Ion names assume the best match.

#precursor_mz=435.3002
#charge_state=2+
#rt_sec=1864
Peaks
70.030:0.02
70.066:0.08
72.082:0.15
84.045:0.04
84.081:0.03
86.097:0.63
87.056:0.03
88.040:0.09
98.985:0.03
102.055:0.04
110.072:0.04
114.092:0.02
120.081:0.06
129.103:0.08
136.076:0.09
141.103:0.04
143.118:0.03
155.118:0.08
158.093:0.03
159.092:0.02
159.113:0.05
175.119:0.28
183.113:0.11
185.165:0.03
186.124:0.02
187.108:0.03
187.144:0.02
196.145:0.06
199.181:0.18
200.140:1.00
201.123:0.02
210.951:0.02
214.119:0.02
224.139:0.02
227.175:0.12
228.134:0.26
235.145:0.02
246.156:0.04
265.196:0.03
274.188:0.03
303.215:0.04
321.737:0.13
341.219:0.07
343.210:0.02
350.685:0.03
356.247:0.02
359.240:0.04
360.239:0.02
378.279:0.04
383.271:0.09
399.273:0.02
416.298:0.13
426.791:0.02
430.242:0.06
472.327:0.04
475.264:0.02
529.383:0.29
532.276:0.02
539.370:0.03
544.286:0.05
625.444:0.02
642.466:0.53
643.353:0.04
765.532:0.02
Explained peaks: imm. K-NH3 = 84.08, imm. L/I = 86.10, a1 = 87.06, y1-NH3 = 158.09, y1 = 175.12, int(IL-CO) = 199.18, a2 = 200.14, int(IL) = 227.18, b2 = 228.13, y4++ = 265.20, y2 = 303.22, y5++ = 321.74, b3 = 341.22, y6++ = 378.28, y3-NH3 = 399.27, y3 = 416.30, precursor-NH3++ = 426.79, y4 = 529.38, y5-NH3 = 625.44, y5 = 642.47
Sequence: NILLLKR
Certainty: high, 99%
Close rivals: none found
PTMs: none
Formula: C40H76N12O9
Backbone bonds with an ion: 6 of 6
Species: Frankia alni
Observed mass: 868.586 Da
Order taken from the database: none

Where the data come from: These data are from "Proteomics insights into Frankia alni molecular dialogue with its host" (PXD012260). The sample analysed here came from Frankia alni ACN14a. Proteins briefly run into SDS-PAGE, excised as a single band, trypsin-digested; peptides analysed by nanoLC-MS/MS on a Q Exactive HF. Sample conditions: strain: ACN14a. Enzyme: trypsin.